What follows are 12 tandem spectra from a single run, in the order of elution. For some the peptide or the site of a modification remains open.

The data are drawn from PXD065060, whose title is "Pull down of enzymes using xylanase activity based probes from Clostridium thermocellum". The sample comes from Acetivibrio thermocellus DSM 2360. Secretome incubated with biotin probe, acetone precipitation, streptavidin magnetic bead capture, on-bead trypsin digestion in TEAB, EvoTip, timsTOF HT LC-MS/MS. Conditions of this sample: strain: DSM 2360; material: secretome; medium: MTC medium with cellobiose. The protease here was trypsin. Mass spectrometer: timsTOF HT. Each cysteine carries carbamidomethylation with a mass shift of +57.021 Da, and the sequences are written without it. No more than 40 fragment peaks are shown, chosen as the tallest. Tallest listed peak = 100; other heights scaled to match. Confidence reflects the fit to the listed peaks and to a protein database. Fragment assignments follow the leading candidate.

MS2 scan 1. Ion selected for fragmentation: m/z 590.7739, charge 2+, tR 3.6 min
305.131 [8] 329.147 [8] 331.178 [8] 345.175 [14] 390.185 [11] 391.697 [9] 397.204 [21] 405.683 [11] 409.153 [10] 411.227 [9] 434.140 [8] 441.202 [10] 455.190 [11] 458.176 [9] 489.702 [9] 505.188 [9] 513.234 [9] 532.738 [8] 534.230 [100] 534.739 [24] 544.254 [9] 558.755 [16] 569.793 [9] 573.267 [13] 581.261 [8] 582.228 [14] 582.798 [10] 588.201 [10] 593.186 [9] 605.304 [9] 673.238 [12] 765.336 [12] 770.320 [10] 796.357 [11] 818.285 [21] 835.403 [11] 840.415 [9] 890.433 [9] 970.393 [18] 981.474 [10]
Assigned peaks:
397.20,y3 +SYK
770.32,y6 +EED
970.39,y8 +AE
534.23,y9^2+ +P
411.23,b4
Assignment: LPAEEEDSYK (prob. 90%)
Matched intensity: 29% | Species: Acetivibrio thermocellus | Neutral mass: 1179.533 Da

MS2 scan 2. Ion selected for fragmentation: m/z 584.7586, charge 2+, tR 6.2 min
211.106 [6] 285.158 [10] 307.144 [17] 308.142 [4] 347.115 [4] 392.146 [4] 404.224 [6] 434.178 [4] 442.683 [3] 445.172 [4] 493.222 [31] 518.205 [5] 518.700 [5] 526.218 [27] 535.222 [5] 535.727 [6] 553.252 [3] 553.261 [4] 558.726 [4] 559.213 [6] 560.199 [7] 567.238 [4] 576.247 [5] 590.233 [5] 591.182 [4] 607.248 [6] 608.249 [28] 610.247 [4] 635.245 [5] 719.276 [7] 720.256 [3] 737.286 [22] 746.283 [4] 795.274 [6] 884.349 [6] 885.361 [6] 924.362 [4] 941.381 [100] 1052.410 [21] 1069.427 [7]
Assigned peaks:
307.14,y2 +CK
493.22,y3 +W
608.25,y4 +D
737.29,y5 +E
884.35,y6 +F
442.68,y6^2+
941.38,y7 +G
1069.43,y8 +Q
535.22,y8^2+
285.16,b3 +VQG
590.23,y4-18
719.28,y5-18
720.26,y5-17
924.36,y7-17
1052.41,y8-17
526.22,y8-18^2+
211.11,b2-17
576.25,parent-17^2+
347.12,WC internal
392.15,FED internal
591.18,EDWC internal
535.73,y8^2+ M+1
Assignment: VQGFEDWCK (prob. 99%)
Matched intensity: 79% | Species: Acetivibrio thermocellus | Neutral mass: 1167.503 Da

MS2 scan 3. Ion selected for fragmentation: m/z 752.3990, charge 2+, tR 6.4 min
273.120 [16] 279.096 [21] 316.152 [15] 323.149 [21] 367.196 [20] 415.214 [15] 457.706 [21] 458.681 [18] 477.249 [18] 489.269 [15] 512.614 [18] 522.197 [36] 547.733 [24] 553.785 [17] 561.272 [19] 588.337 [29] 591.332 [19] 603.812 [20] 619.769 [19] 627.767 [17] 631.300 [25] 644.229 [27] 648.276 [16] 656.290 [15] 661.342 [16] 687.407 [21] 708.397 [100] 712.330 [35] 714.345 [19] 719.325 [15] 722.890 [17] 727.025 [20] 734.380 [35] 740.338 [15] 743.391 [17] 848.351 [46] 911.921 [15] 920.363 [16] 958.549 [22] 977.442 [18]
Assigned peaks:
489.27,y4
588.34,y5 +V
687.41,y6 +V
316.15,b3 +SVE
743.39,parent-18^2+
Assignment: SVEETTGIVVNEVK (prob. 90%)
Matched intensity: 11% | Species: Acetivibrio thermocellus | Neutral mass: 1502.783 Da

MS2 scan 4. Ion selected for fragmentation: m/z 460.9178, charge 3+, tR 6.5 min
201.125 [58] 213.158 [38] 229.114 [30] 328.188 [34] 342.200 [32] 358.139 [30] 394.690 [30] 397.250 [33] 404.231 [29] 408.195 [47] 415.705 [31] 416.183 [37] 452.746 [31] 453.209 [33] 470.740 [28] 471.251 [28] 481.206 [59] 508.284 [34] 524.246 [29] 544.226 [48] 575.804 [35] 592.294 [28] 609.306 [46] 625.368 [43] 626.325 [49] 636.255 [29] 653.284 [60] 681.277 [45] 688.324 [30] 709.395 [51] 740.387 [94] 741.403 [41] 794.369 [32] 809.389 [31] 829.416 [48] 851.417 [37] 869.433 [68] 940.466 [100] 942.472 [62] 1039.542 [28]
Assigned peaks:
397.25,y3 +HLK
625.37,y5 +VE
740.39,y6 +D
869.43,y7 +E
940.47,y8 +A
470.74,y8^2+
1039.54,y9 +V
213.16,b2 +IV
342.20,b3 +E
508.28,y4-18
851.42,y7-18
Assignment: IVEVAEDVEHLK (prob. 99%)
Matched intensity: 32% | Species: Acetivibrio thermocellus | Neutral mass: 1379.732 Da

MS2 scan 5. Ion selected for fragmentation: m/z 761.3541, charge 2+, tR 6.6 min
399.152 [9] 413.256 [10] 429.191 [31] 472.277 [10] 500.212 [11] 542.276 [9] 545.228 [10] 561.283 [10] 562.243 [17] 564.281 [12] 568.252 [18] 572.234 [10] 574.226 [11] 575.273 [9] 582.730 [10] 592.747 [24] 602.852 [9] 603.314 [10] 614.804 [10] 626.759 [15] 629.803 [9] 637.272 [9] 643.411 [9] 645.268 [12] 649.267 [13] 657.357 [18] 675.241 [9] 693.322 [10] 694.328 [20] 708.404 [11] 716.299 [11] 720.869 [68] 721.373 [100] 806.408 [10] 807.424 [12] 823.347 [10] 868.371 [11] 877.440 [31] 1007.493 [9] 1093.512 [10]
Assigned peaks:
564.28,y4
693.32,y5 +E
806.41,y6 +I
877.44,y7 +A
1093.51,y9 +SE
429.19,b4
645.27,b6 +SE
716.30,b7 +A
Assignment: LDEASEAIEEM(+15.99)IR (prob. 90%)
Matched intensity: 20% | Species: Acetivibrio thermocellus | Neutral mass: 1520.694 Da

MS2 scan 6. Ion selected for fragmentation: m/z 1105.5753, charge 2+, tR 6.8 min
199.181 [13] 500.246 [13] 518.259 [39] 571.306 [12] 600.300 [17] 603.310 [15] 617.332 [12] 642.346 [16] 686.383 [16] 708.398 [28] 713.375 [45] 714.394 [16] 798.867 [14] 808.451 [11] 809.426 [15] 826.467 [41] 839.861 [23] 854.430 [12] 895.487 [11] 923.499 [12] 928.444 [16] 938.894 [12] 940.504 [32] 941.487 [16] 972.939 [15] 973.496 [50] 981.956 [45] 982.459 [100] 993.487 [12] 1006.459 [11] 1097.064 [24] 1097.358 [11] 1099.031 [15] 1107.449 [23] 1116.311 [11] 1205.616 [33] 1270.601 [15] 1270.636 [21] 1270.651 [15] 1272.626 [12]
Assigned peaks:
518.26,y5
617.33,y6 +V
1270.64,y14
928.44,y20^2+
571.31,b5
642.35,b6 +A
713.38,b7 +A
826.47,b8 +I
940.50,b9 +N
500.25,y5-18
600.30,y6-17
808.45,b8-18
809.43,b8-17
923.50,b9-17
199.18,a2
1097.06,parent-17^2+
Assignment: LIQTDAAINPGNSGGALVNAEGK (prob. 90%)
Matched intensity: 39% | Species: Acetivibrio thermocellus | Neutral mass: 2209.136 Da

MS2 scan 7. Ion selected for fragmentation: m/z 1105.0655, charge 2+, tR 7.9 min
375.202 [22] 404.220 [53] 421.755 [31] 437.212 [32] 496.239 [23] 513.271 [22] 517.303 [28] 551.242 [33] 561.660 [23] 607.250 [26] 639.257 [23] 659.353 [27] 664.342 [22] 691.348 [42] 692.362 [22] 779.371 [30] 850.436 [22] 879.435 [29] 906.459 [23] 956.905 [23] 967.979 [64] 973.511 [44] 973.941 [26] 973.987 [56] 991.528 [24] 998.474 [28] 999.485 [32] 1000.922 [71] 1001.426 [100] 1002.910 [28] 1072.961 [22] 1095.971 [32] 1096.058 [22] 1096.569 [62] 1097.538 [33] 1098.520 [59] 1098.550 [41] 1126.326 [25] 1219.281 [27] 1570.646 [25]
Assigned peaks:
513.27,b6
967.98,b19^2+
1096.06,parent-18^2+
Assignment: LVADGGFGHTSSLYIDTVTQK (prob. 60%); anything else (prob. 40%)
Neutral mass: 2208.116 Da

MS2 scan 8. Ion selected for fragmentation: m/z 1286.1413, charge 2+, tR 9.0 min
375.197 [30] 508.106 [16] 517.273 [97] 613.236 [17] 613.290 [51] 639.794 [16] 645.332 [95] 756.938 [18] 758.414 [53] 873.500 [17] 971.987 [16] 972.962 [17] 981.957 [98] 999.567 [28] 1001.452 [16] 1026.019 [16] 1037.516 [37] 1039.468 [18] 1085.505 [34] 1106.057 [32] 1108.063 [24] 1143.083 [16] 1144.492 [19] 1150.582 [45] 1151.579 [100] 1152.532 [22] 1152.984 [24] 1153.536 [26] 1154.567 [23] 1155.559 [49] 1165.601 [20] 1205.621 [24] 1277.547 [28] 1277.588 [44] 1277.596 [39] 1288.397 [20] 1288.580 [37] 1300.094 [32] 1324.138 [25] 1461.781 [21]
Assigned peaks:
517.27,y5
645.33,y6 +Q
758.41,y7 +I
999.57,y9 +QL
1461.78,y13
613.29,b5
1039.47,b9
Assignment: IQQENPEEAAYAEVQLIQPASSR (prob. 90%)
Matched intensity: 27% | Species: Acetivibrio thermocellus | Neutral mass: 2570.268 Da

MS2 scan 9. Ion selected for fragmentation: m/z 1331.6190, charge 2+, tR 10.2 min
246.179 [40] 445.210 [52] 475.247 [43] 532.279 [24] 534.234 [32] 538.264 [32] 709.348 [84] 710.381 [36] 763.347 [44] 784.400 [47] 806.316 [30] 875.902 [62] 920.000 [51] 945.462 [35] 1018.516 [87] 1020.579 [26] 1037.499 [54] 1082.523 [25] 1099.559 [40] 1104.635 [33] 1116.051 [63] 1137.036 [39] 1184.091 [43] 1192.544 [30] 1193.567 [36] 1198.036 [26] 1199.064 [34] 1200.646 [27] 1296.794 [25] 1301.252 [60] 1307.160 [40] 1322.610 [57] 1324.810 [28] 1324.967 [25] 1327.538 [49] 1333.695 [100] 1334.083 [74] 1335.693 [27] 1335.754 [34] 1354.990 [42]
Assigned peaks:
246.18,y2 +VK
475.25,y4 +ND
709.35,y6 +FS
538.26,b4
945.46,b7 +YLM
1082.52,b8 +H
1322.61,parent-18^2+
Assignment: YNIFYLMHGGGENENTIFSNDVK (prob. 90%)
Matched intensity: 18% | Species: Acetivibrio thermocellus | Neutral mass: 2661.223 Da

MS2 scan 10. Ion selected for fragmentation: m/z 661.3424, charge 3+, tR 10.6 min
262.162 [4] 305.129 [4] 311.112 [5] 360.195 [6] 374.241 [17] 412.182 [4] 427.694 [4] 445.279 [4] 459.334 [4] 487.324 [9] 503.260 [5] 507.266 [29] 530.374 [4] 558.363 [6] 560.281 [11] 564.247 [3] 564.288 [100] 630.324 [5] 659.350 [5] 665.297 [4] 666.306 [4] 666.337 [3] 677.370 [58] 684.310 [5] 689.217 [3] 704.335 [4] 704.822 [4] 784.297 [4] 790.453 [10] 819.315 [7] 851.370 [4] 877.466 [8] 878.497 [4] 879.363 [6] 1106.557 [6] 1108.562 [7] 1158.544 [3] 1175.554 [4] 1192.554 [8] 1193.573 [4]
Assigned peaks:
360.20,y3 +GQR
507.27,y4 +F
564.29,y5 +G
677.37,y6 +I
790.45,y7 +L
1106.56,y10 +NDS
374.24,b3 +LLF
487.32,b4 +I
558.36,b5 +A
1192.55,b11
1175.55,b11-17
459.33,a4
445.28,LFIA internal
Assignment: LLFIACGTNDSLIGFGQR (prob. 99%)
Matched intensity: 67% | Neutral mass: 1981.005 Da

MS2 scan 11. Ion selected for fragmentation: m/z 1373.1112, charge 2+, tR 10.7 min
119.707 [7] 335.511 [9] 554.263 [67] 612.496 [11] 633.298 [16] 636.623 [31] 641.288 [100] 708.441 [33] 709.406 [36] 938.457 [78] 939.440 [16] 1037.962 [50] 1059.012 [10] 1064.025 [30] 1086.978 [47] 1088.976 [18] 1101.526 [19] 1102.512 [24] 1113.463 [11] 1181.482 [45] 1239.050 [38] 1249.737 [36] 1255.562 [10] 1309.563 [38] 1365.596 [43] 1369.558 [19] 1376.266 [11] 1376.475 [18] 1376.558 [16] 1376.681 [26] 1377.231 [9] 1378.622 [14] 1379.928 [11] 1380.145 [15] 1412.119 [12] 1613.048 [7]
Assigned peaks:
554.26,y4
641.29,y5 +S
938.46,y8 +PSI
1101.53,y9 +Y
1086.98,y18^2+
1113.46,b11
Assignment: GLVDGMGMQSHWVMDYPSISMFEK (prob. 90%)
Matched intensity: 33% | Species: Acetivibrio thermocellus | Neutral mass: 2744.208 Da

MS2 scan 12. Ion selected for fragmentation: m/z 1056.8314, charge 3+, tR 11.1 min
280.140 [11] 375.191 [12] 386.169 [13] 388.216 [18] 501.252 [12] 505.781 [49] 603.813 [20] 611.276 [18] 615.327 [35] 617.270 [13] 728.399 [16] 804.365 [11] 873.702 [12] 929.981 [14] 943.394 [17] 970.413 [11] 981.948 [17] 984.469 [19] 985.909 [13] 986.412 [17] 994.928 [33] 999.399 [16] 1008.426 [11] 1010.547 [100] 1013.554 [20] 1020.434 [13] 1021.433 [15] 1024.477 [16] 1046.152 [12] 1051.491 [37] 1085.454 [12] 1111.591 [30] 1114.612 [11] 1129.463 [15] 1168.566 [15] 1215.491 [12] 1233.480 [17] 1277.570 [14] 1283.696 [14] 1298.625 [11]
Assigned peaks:
615.33,y5
1010.55,y9
505.78,y9^2+
1111.59,y10 +T
1283.70,y12 +TA
386.17,b4
611.28,b6 +PQ
970.41,b9 +DLM
1085.45,b10 +D
501.25,y4-17
1215.49,b11-17
Assignment: NSPSPQDLMDFYIDDFTATPANLPEIEK (prob. 90%)
Matched intensity: 40% | Species: Acetivibrio thermocellus | Neutral mass: 3167.472 Da